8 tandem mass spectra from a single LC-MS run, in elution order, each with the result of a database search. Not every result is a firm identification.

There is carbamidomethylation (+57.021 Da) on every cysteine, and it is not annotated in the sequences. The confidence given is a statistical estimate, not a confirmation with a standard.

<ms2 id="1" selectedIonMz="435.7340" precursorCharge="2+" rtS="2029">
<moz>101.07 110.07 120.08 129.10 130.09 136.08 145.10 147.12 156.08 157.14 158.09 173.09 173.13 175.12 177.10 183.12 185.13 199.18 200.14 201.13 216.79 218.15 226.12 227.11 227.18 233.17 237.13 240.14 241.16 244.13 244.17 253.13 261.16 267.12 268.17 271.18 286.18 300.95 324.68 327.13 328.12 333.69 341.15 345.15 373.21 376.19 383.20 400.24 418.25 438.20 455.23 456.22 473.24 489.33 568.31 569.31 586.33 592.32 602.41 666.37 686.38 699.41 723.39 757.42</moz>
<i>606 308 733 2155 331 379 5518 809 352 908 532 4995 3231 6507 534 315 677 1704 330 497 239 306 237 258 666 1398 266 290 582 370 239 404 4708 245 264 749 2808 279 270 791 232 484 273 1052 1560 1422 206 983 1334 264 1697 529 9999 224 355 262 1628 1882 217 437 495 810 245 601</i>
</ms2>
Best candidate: unknown

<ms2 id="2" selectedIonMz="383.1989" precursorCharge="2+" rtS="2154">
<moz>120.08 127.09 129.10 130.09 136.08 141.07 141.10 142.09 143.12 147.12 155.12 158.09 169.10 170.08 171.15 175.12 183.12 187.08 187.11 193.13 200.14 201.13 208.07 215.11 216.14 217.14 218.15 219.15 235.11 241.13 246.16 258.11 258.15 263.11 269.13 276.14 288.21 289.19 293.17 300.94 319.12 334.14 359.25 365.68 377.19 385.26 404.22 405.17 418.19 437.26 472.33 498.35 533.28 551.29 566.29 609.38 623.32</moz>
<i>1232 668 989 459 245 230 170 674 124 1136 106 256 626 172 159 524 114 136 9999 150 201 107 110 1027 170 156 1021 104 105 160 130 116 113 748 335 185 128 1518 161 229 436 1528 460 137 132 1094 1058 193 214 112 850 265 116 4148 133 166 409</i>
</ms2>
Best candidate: DVFDAAK (0.90)
Molecular formula: C34H52N8O12
Mass error: +16.7 ppm
Matched intensity: 70%
Bond coverage: 5 of 6
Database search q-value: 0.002
Assigned peaks:
147.12	y1
218.15	y2
289.19	y3
404.22	y4
551.29	y5
215.11	b2
129.10	y1-H2O
130.09	y1-NH3
200.14	y2-H2O
201.13	y2-NH3
533.28	y5-H2O
187.11	a2
235.11	int(FD-CO)
258.11	int(DAA)
263.11	int(FD)
334.14	int(FDA)
120.08	imm(F)

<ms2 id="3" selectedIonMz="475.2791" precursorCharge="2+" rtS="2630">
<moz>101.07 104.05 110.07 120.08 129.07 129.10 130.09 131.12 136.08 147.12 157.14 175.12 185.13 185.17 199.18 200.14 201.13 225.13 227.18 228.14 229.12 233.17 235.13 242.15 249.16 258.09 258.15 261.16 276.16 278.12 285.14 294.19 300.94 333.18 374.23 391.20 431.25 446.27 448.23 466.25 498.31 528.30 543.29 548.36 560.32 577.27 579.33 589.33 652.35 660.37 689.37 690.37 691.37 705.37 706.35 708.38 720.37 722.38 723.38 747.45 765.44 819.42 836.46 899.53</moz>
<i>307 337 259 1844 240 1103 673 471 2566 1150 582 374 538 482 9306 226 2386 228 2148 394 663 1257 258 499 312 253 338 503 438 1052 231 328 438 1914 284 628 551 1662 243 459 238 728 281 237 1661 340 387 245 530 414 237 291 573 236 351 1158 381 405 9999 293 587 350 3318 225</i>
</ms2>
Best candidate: LLYNLGEK (0.98)
Molecular formula: C44H72N10O13
Mass error: +16.4 ppm
Matched intensity: 65%
Bond coverage: 7 of 7
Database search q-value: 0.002
Assigned peaks:
147.12	y1
276.16	y2
333.18	y3
446.27	y4
560.32	y5
723.38	y6
836.46	y7
227.18	b2
129.10	y1-H2O
130.09	y1-NH3
258.15	y2-H2O
543.29	y5-NH3
705.37	y6-H2O
706.35	y6-NH3
199.18	a2
200.14	int(NL-CO)
228.14	int(NL)
278.12	int(YN)
391.20	int(LYN)
448.23	int(YNLG)
136.08	imm(Y)

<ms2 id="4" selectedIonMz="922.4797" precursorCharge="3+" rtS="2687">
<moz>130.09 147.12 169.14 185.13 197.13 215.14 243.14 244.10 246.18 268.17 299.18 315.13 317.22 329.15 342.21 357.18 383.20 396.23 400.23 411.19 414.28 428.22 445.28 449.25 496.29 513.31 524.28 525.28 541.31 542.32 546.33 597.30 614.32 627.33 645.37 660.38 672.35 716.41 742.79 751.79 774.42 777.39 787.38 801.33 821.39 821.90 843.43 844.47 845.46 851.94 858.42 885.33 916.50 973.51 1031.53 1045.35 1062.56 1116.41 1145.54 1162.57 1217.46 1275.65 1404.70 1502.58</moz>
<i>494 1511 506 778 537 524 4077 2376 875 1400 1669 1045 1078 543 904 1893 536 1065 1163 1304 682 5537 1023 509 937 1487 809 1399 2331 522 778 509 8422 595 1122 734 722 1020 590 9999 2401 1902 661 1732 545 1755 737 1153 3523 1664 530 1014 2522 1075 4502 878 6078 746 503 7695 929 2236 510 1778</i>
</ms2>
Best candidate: no peptide assigned

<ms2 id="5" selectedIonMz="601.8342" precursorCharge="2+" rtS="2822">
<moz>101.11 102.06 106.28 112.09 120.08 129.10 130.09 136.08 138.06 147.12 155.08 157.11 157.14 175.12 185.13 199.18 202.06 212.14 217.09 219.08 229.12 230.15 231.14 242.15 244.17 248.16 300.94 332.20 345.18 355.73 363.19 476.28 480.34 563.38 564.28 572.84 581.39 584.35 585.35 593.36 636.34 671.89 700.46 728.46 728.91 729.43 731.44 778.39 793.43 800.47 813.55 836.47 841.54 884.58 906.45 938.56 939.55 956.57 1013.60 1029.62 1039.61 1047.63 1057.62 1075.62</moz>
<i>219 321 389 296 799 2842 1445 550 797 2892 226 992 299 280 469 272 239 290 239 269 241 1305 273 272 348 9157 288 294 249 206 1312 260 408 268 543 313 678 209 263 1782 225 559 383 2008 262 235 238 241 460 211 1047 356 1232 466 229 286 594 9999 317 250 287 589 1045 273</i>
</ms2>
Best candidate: not identified

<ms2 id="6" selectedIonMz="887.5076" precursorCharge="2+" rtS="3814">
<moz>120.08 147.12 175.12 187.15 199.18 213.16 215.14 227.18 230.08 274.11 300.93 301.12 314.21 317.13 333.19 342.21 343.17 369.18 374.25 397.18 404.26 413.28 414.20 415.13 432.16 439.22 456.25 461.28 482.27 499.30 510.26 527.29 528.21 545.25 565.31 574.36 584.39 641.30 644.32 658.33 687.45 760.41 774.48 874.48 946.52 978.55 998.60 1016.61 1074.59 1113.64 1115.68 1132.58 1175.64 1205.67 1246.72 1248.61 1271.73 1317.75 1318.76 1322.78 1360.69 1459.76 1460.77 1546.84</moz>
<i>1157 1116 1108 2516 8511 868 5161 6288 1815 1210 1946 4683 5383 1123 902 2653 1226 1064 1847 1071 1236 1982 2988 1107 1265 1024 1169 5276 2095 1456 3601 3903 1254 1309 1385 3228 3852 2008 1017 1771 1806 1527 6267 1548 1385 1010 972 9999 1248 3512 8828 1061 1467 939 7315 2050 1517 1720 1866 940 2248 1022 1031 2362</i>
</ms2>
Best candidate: no reliable match

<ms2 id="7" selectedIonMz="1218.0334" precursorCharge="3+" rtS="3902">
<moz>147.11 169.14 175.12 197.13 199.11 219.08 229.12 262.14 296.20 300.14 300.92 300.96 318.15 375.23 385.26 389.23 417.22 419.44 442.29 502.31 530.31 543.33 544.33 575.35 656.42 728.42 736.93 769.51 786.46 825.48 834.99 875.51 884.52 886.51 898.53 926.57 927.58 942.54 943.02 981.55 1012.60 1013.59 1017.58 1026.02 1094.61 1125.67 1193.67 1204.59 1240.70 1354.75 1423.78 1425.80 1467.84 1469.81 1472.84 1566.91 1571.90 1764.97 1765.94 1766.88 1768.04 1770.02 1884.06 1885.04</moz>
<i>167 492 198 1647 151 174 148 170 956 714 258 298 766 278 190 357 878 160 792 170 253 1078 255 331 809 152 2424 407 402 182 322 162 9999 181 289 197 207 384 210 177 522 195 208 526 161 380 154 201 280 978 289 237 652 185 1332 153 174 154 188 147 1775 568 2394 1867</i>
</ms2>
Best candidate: not identified

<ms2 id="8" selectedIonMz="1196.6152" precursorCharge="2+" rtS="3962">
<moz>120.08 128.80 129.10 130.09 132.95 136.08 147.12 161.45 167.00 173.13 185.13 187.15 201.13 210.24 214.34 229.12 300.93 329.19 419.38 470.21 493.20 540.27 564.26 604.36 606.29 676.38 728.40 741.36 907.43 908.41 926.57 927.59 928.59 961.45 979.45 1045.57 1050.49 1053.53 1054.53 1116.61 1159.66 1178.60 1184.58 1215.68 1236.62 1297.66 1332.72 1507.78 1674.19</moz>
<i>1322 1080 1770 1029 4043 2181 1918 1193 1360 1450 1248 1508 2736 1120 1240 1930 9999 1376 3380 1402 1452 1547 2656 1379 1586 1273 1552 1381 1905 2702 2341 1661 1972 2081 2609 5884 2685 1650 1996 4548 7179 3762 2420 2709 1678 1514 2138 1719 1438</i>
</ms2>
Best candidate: unknown

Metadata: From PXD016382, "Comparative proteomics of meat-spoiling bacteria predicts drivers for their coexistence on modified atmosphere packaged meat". Recorded for this sample: material: bacterial cells; medium: meat simulation medium; time: exponential growth phase. The peptides result from digestion with trypsin. Note that the data were acquired on Q Exactive HF-X with HCD fragmentation.